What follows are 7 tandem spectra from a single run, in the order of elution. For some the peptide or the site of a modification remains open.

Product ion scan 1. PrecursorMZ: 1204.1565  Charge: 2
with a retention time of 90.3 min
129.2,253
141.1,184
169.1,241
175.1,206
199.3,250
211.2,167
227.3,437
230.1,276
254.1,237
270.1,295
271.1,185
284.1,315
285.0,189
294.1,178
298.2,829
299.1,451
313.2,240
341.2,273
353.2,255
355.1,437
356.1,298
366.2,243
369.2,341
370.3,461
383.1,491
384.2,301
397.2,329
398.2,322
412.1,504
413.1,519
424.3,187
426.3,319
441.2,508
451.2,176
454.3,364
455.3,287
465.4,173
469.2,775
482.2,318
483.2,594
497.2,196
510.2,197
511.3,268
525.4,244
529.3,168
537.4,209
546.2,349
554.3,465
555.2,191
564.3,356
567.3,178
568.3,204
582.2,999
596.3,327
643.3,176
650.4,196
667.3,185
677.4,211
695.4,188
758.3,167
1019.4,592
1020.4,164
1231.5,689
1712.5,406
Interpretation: IIAVGAGIPGDIVPDC[+57.0215]TVINLSGR
How sure: 99%
Precursor mass error: +1.8 ppm
Share of listed intensity explained: 42%
Fragment annotation:
129.2,253 "unassigned"
141.1,184 "unassigned"
169.1,241 "unassigned"
175.1,206 "y1"
199.3,250 "a2"
211.2,167 "unassigned"
227.3,437 "b2"
230.1,276 "unassigned"
254.1,237 "unassigned"
270.1,295 "a3"
271.1,185 "unassigned"
284.1,315 "unassigned"
285.0,189 "unassigned"
294.1,178 "unassigned"
298.2,829 "b3"
299.1,451 "unassigned"
313.2,240 "unassigned"
341.2,273 "unassigned"
353.2,255 "unassigned"
355.1,437 "unassigned"
356.1,298 "unassigned"
366.2,243 "unassigned"
369.2,341 "a4"
370.3,461 "unassigned"
383.1,491 "unassigned"
384.2,301 "unassigned"
397.2,329 "b4"
398.2,322 "unassigned"
412.1,504 "unassigned"
413.1,519 "unassigned"
424.3,187 "unassigned"
426.3,319 "a5"
441.2,508 "unassigned"
451.2,176 "unassigned"
454.3,364 "b5"
455.3,287 "unassigned"
465.4,173 "unassigned"
469.2,775 "unassigned"
482.2,318 "unassigned"
483.2,594 "unassigned"
497.2,196 "a6"
510.2,197 "unassigned"
511.3,268 "unassigned"
525.4,244 "b6"
529.3,168 "y5-NH3"
537.4,209 "unassigned"
546.2,349 "y5"
554.3,465 "a7"
555.2,191 "unassigned"
564.3,356 "b7-H2O"
567.3,178 "unassigned"
568.3,204 "unassigned"
582.2,999 "b7"
596.3,327 "unassigned"
643.3,176 "unassigned"
650.4,196 "unassigned"
667.3,185 "a8"
677.4,211 "b8-H2O"
695.4,188 "b8"
758.3,167 "y7"
1019.4,592 "y9"
1020.4,164 "y9 isotope"
1231.5,689 "y11"
1712.5,406 "y16"

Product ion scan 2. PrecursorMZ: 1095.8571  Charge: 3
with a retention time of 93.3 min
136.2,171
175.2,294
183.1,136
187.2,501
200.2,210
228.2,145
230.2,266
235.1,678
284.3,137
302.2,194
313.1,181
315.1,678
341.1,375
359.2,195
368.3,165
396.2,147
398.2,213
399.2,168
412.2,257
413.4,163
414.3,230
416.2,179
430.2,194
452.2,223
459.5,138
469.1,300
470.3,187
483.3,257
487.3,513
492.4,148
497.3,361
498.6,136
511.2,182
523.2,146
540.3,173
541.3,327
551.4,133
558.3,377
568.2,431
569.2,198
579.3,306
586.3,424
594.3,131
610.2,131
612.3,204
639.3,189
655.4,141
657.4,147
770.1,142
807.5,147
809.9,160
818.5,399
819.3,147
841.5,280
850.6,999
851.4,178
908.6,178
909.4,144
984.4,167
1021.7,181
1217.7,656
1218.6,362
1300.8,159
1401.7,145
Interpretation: GDGEQVAGGETVANWDPHTM[+15.9949]PVITEVSGFIR
How sure: 90%
Precursor mass error: +2.6 ppm
Share of listed intensity explained: 41%
Fragment annotation:
136.2,171 "unassigned"
175.2,294 "y1"
183.1,136 "unassigned"
187.2,501 "unassigned"
200.2,210 "unassigned"
228.2,145 "unassigned"
230.2,266 "b3"
235.1,678 "unassigned"
284.3,137 "unassigned"
302.2,194 "unassigned"
313.1,181 "unassigned"
315.1,678 "unassigned"
341.1,375 "b4-H2O"
359.2,195 "b4"
368.3,165 "unassigned"
396.2,147 "unassigned"
398.2,213 "unassigned"
399.2,168 "unassigned"
412.2,257 "unassigned"
413.4,163 "unassigned"
414.3,230 "unassigned"
416.2,179 "unassigned"
430.2,194 "unassigned"
452.2,223 "unassigned"
459.5,138 "unassigned"
469.1,300 "unassigned"
470.3,187 "unassigned"
483.3,257 "unassigned"
487.3,513 "b5"
492.4,148 "y4"
497.3,361 "unassigned"
498.6,136 "unassigned"
511.2,182 "unassigned"
523.2,146 "unassigned"
540.3,173 "unassigned"
541.3,327 "unassigned"
551.4,133 "unassigned"
558.3,377 "a6"
568.2,431 "b6-H2O"
569.2,198 "unassigned"
579.3,306 "y5"
586.3,424 "b6"
594.3,131 "unassigned"
610.2,131 "unassigned"
612.3,204 "unassigned"
639.3,189 "b7-H2O"
655.4,141 "unassigned"
657.4,147 "b7"
770.1,142 "unassigned"
807.5,147 "y7"
809.9,160 "unassigned"
818.5,399 "unassigned"
819.3,147 "unassigned"
841.5,280 "y15-H2O++"
850.6,999 "y15++"
851.4,178 "unassigned"
908.6,178 "y8"
909.4,144 "unassigned"
984.4,167 "b11-NH3"
1021.7,181 "y9"
1217.7,656 "y11"
1218.6,362 "y11 isotope"
1300.8,159 "unassigned"
1401.7,145 "unassigned"

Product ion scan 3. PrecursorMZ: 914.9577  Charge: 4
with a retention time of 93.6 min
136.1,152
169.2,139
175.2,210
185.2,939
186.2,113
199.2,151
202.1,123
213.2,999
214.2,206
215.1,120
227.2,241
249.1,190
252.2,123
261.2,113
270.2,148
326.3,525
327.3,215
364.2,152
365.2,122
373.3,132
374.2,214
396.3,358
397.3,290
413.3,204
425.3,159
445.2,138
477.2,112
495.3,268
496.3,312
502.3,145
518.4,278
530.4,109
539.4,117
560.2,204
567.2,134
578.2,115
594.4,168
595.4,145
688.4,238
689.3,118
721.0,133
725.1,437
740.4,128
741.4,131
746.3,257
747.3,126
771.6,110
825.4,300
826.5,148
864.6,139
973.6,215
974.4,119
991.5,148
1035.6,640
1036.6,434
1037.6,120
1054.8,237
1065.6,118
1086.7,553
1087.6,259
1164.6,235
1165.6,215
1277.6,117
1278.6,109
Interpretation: VILVNSNPATIM[+15.9949]TDPEM[+15.9949]ADATYIEPIHWEVVR
How sure: 99%
Precursor mass error: +3.1 ppm
Share of listed intensity explained: 58%
Fragment annotation:
136.1,152 "imm. Y"
169.2,139 "unassigned"
175.2,210 "y1"
185.2,939 "a2"
186.2,113 "unassigned"
199.2,151 "unassigned"
202.1,123 "unassigned"
213.2,999 "b2"
214.2,206 "unassigned"
215.1,120 "unassigned"
227.2,241 "unassigned"
249.1,190 "unassigned"
252.2,123 "unassigned"
261.2,113 "unassigned"
270.2,148 "unassigned"
326.3,525 "b3"
327.3,215 "unassigned"
364.2,152 "unassigned"
365.2,122 "unassigned"
373.3,132 "y3"
374.2,214 "unassigned"
396.3,358 "unassigned"
397.3,290 "unassigned"
413.3,204 "y6++"
425.3,159 "b4"
445.2,138 "unassigned"
477.2,112 "unassigned"
495.3,268 "unassigned"
496.3,312 "unassigned"
502.3,145 "y4"
518.4,278 "y8++"
530.4,109 "unassigned"
539.4,117 "b5"
560.2,204 "unassigned"
567.2,134 "unassigned"
578.2,115 "unassigned"
594.4,168 "unassigned"
595.4,145 "unassigned"
688.4,238 "y5"
689.3,118 "y5 isotope"
721.0,133 "y11++"
725.1,437 "y18+++"
740.4,128 "b7"
741.4,131 "unassigned"
746.3,257 "unassigned"
747.3,126 "unassigned"
771.6,110 "y12++"
825.4,300 "y6"
826.5,148 "y6 isotope"
864.6,139 "y14++"
973.6,215 "y16++"
974.4,119 "unassigned"
991.5,148 "b10-H2O"
1035.6,640 "y8"
1036.6,434 "y8 isotope"
1037.6,120 "unassigned"
1054.8,237 "unassigned"
1065.6,118 "unassigned"
1086.7,553 "y18++"
1087.6,259 "unassigned"
1164.6,235 "y9"
1165.6,215 "y9 isotope"
1277.6,117 "y10"
1278.6,109 "y10 isotope"

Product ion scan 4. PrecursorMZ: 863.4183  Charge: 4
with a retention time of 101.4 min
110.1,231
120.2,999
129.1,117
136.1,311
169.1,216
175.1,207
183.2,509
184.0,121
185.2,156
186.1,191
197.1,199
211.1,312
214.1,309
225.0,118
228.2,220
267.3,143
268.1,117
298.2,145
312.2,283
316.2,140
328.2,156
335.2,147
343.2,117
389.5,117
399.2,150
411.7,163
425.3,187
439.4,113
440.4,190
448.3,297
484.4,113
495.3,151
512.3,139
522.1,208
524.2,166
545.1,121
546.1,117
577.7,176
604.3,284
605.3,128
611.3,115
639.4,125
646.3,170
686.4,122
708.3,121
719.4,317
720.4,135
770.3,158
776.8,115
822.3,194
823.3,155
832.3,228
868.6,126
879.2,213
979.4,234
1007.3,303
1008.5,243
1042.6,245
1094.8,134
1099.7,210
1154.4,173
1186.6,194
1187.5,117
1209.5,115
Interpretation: VNPLSPVDLVIDHSVTVDHFGDDDAFEENVR
How sure: 60%
Fragment annotation:
110.1,231 "imm. H"
120.2,999 "imm. F"
129.1,117 "unassigned"
136.1,311 "unassigned"
169.1,216 "unassigned"
175.1,207 "y1"
183.2,509 "unassigned"
184.0,121 "unassigned"
185.2,156 "unassigned"
186.1,191 "a2"
197.1,199 "b2-NH3"
211.1,312 "unassigned"
214.1,309 "b2"
225.0,118 "unassigned"
228.2,220 "unassigned"
267.3,143 "unassigned"
268.1,117 "unassigned"
298.2,145 "unassigned"
312.2,283 "unassigned"
316.2,140 "unassigned"
328.2,156 "unassigned"
335.2,147 "unassigned"
343.2,117 "unassigned"
389.5,117 "unassigned"
399.2,150 "unassigned"
411.7,163 "unassigned"
425.3,187 "unassigned"
439.4,113 "unassigned"
440.4,190 "unassigned"
448.3,297 "unassigned"
484.4,113 "unassigned"
495.3,151 "unassigned"
512.3,139 "unassigned"
522.1,208 "unassigned"
524.2,166 "unassigned"
545.1,121 "unassigned"
546.1,117 "unassigned"
577.7,176 "unassigned"
604.3,284 "unassigned"
605.3,128 "unassigned"
611.3,115 "unassigned"
639.4,125 "unassigned"
646.3,170 "y5"
686.4,122 "unassigned"
708.3,121 "unassigned"
719.4,317 "unassigned"
720.4,135 "unassigned"
770.3,158 "unassigned"
776.8,115 "unassigned"
822.3,194 "b8"
823.3,155 "unassigned"
832.3,228 "unassigned"
868.6,126 "unassigned"
879.2,213 "unassigned"
979.4,234 "y8"
1007.3,303 "unassigned"
1008.5,243 "unassigned"
1042.6,245 "unassigned"
1094.8,134 "unassigned"
1099.7,210 "unassigned"
1154.4,173 "unassigned"
1186.6,194 "unassigned"
1187.5,117 "unassigned"
1209.5,115 "y10"

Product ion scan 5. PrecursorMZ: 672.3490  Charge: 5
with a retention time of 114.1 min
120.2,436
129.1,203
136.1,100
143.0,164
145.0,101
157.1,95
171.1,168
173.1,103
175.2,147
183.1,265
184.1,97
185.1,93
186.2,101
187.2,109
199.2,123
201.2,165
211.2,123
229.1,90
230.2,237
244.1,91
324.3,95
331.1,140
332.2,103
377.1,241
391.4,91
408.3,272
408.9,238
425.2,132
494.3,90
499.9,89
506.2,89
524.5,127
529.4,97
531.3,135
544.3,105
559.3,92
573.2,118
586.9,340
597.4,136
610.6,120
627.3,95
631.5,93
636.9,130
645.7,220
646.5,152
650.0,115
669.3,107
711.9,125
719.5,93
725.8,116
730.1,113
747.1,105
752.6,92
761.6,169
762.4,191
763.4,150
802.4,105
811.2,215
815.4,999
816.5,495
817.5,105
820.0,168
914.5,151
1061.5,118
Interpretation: ATGM[+15.9949]TDSDFGKPIIAVVNSFTQFVPGHVHLR
How sure: 99%
Precursor mass error: +3.3 ppm
Share of listed intensity explained: 41%
Fragment annotation:
120.2,436 "imm. F"
129.1,203 "unassigned"
136.1,100 "unassigned"
143.0,164 "unassigned"
145.0,101 "a2 or y2++"
157.1,95 "y1-H2O"
171.1,168 "unassigned"
173.1,103 "b2"
175.2,147 "y1"
183.1,265 "unassigned"
184.1,97 "unassigned"
185.1,93 "unassigned"
186.2,101 "unassigned"
187.2,109 "unassigned"
199.2,123 "unassigned"
201.2,165 "unassigned"
211.2,123 "unassigned"
229.1,90 "unassigned"
230.2,237 "b3"
244.1,91 "unassigned"
324.3,95 "unassigned"
331.1,140 "unassigned"
332.2,103 "unassigned"
377.1,241 "b4"
391.4,91 "unassigned"
408.3,272 "y3-NH3 or y7++"
408.9,238 "unassigned"
425.2,132 "y3"
494.3,90 "unassigned"
499.9,89 "unassigned"
506.2,89 "unassigned"
524.5,127 "y4"
529.4,97 "unassigned"
531.3,135 "unassigned"
544.3,105 "unassigned"
559.3,92 "unassigned"
573.2,118 "unassigned"
586.9,340 "unassigned"
597.4,136 "unassigned"
610.6,120 "unassigned"
627.3,95 "unassigned"
631.5,93 "unassigned"
636.9,130 "unassigned"
645.7,220 "unassigned"
646.5,152 "unassigned"
650.0,115 "unassigned"
669.3,107 "unassigned"
711.9,125 "unassigned"
719.5,93 "y12++"
725.8,116 "b14++"
730.1,113 "unassigned"
747.1,105 "unassigned"
752.6,92 "unassigned"
761.6,169 "b15++"
762.4,191 "unassigned"
763.4,150 "unassigned"
802.4,105 "unassigned"
811.2,215 "b16++"
815.4,999 "y7"
816.5,495 "y7 isotope"
817.5,105 "unassigned"
820.0,168 "unassigned"
914.5,151 "y8"
1061.5,118 "y9"

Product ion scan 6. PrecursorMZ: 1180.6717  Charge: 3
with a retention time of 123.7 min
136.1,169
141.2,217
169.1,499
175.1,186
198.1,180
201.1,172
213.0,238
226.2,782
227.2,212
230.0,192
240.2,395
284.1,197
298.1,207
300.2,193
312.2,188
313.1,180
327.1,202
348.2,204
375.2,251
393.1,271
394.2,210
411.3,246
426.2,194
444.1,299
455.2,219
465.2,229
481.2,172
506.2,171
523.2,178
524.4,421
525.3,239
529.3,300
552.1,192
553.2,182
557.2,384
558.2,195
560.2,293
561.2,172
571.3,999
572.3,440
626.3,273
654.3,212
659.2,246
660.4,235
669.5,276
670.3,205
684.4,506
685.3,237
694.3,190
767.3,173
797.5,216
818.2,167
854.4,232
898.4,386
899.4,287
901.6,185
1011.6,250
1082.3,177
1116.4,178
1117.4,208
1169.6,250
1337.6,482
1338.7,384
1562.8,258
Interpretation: AAMLGLPLSLLPYSPDVPAAPQPAGTLTLLPVSLR
How sure: 90%
Precursor mass error: +2.7 ppm
Share of listed intensity explained: 45%
Fragment annotation:
136.1,169 "imm. Y"
141.2,217 "unassigned"
169.1,499 "unassigned"
175.1,186 "y1"
198.1,180 "unassigned"
201.1,172 "unassigned"
213.0,238 "unassigned"
226.2,782 "unassigned"
227.2,212 "unassigned"
230.0,192 "unassigned"
240.2,395 "unassigned"
284.1,197 "unassigned"
298.1,207 "unassigned"
300.2,193 "unassigned"
312.2,188 "unassigned"
313.1,180 "unassigned"
327.1,202 "unassigned"
348.2,204 "unassigned"
375.2,251 "y3"
393.1,271 "unassigned"
394.2,210 "unassigned"
411.3,246 "unassigned"
426.2,194 "b5-H2O"
444.1,299 "b5"
455.2,219 "unassigned"
465.2,229 "unassigned"
481.2,172 "unassigned"
506.2,171 "y9++"
523.2,178 "unassigned"
524.4,421 "unassigned"
525.3,239 "unassigned"
529.3,300 "a6"
552.1,192 "unassigned"
553.2,182 "unassigned"
557.2,384 "b6"
558.2,195 "unassigned"
560.2,293 "unassigned"
561.2,172 "unassigned"
571.3,999 "y5"
572.3,440 "y5 isotope"
626.3,273 "a7"
654.3,212 "b7"
659.2,246 "unassigned"
660.4,235 "unassigned"
669.5,276 "y13++"
670.3,205 "unassigned"
684.4,506 "y6"
685.3,237 "y6 isotope"
694.3,190 "unassigned"
767.3,173 "b8"
797.5,216 "y7"
818.2,167 "unassigned"
854.4,232 "b9"
898.4,386 "y8"
899.4,287 "unassigned"
901.6,185 "y18++"
1011.6,250 "y9"
1082.3,177 "unassigned"
1116.4,178 "unassigned"
1117.4,208 "unassigned"
1169.6,250 "y11"
1337.6,482 "y13"
1338.7,384 "y13 isotope"
1562.8,258 "y15"

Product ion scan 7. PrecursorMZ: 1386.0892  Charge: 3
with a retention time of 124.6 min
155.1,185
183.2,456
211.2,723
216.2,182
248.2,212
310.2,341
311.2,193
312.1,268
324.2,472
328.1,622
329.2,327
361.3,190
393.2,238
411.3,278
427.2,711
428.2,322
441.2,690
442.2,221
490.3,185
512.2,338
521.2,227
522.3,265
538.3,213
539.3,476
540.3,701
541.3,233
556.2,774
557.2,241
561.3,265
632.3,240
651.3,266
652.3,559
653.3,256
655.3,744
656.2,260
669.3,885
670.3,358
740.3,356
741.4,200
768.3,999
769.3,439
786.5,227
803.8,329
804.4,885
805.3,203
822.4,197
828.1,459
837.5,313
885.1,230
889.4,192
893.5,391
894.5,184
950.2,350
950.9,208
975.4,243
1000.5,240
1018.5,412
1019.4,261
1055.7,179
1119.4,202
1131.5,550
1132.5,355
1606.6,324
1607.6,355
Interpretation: LPTEVEVPVIGGHSGVTILPLLSQIPGVSFTEQEAAELTK
How sure: 90%
Precursor mass error: +2.5 ppm
Share of listed intensity explained: 42%
Fragment annotation:
155.1,185 "unassigned"
183.2,456 "a2"
211.2,723 "b2"
216.2,182 "unassigned"
248.2,212 "y2"
310.2,341 "unassigned"
311.2,193 "unassigned"
312.1,268 "b3"
324.2,472 "unassigned"
328.1,622 "unassigned"
329.2,327 "unassigned"
361.3,190 "y3"
393.2,238 "unassigned"
411.3,278 "unassigned"
427.2,711 "unassigned"
428.2,322 "unassigned"
441.2,690 "b4"
442.2,221 "b4 isotope"
490.3,185 "y4"
512.2,338 "unassigned"
521.2,227 "unassigned"
522.3,265 "b5-H2O"
538.3,213 "unassigned"
539.3,476 "unassigned"
540.3,701 "b5"
541.3,233 "b5 isotope"
556.2,774 "unassigned"
557.2,241 "unassigned"
561.3,265 "y5"
632.3,240 "y6"
651.3,266 "b6-H2O"
652.3,559 "unassigned"
653.3,256 "unassigned"
655.3,744 "unassigned"
656.2,260 "unassigned"
669.3,885 "b6"
670.3,358 "b6 isotope"
740.3,356 "unassigned"
741.4,200 "unassigned"
768.3,999 "b7"
769.3,439 "b7 isotope"
786.5,227 "b16++"
803.8,329 "unassigned"
804.4,885 "unassigned"
805.3,203 "unassigned"
822.4,197 "unassigned"
828.1,459 "unassigned"
837.5,313 "unassigned"
885.1,230 "unassigned"
889.4,192 "y8"
893.5,391 "b18++"
894.5,184 "unassigned"
950.2,350 "b19++"
950.9,208 "unassigned"
975.4,243 "unassigned"
1000.5,240 "y9-H2O"
1018.5,412 "y9"
1019.4,261 "y9 isotope"
1055.7,179 "unassigned"
1119.4,202 "y10"
1131.5,550 "unassigned"
1132.5,355 "unassigned"
1606.6,324 "unassigned"
1607.6,355 "unassigned"

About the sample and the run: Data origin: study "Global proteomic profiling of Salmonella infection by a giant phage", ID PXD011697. Organism of origin: Salmonella phage SPN3US. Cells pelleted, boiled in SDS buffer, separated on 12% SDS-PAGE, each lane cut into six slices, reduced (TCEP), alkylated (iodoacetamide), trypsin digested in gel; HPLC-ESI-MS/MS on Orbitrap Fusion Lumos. Conditions of this sample: material: cells; medium: M9CA medium with glucose. Digestion of the proteins employed trypsin. Spectra from Orbitrap Fusion Lumos. The fragment scans are low resolution (about ±0.5 m/z).